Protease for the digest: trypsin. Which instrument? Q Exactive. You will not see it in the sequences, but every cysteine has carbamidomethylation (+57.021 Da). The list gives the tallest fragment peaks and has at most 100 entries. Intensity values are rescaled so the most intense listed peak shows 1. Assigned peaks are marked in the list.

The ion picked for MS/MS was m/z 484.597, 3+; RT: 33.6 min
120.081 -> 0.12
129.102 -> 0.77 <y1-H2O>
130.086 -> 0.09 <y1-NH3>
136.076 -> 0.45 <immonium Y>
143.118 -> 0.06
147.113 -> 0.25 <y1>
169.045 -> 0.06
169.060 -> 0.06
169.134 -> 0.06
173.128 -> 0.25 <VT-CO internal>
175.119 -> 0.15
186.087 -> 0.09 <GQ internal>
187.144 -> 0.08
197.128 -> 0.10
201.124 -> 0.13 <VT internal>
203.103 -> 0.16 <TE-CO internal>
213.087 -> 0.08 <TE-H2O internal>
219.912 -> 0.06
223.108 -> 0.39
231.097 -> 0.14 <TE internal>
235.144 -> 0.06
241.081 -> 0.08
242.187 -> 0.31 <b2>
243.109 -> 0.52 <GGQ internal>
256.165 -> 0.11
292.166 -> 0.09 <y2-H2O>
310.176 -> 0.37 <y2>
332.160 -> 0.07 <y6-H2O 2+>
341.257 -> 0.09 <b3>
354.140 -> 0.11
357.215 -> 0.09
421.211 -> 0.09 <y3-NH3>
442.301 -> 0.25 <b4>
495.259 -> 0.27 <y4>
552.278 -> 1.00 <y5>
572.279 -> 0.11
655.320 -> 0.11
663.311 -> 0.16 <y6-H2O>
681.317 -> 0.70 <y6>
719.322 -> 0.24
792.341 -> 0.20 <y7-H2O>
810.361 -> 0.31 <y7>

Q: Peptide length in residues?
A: The peptide has 13 residues.

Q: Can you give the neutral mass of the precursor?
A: Multiplying (m/z − 1.00728) by 3 gives a neutral mass of 1450.769 Da.

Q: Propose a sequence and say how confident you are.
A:
- LKVTVTEEGGQYK, probability 0.99